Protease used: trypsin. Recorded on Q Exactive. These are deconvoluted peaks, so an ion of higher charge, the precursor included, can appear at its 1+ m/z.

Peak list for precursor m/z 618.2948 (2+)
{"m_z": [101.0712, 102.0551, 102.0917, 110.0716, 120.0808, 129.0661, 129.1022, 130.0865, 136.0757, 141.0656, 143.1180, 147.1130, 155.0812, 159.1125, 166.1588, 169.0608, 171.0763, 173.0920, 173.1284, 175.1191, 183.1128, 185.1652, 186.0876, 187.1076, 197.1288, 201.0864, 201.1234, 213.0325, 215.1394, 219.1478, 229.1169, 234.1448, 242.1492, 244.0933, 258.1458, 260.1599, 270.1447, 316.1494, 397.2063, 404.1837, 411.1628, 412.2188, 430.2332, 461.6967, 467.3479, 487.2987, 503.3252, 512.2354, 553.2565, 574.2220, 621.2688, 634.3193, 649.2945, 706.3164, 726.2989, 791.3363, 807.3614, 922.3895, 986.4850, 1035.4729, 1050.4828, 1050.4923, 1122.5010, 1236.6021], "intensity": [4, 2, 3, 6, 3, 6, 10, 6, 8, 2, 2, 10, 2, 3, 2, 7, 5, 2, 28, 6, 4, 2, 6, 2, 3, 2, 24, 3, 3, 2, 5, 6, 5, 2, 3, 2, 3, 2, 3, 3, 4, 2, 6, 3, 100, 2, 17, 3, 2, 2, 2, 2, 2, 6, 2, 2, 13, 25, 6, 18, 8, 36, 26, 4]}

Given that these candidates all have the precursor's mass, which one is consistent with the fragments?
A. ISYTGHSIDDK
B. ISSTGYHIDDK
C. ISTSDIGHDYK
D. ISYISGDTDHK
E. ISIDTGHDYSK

E, namely ISIDTGHDYSK. In terms of matched b and y ions, the counts are 4 for A, 4 for B, 4 for C, 4 for D and 13 for E.

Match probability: 90%
Labelled peaks:
| m/z | ion |
|---|---|
| 147.1130 | y(1) |
| 234.1448 | y(2) |
| 397.2063 | y(3) |
| 512.2354 | y(4) |
| 649.2945 | y(5) |
| 706.3164 | y(6) |
| 807.3614 | y(7) |
| 404.1837 | y(7)^2 |
| 922.3895 | y(8) |
| 461.6967 | y(8)^2 |
| 1035.4729 | y(9) |
| 1122.5010 | y(10) |
| 201.1234 | b(2) |
| 129.1022 | y(1)-H2O |
| 130.0865 | y(1)-NH3 |
| 316.1494 | y(5)-H2O^2 |
| 183.1128 | b(2)-H2O |
| 173.1284 | a(2) |
| 411.1628 | internal-DTGH |
| 110.0716 | imm H |
| 136.0757 | imm Y |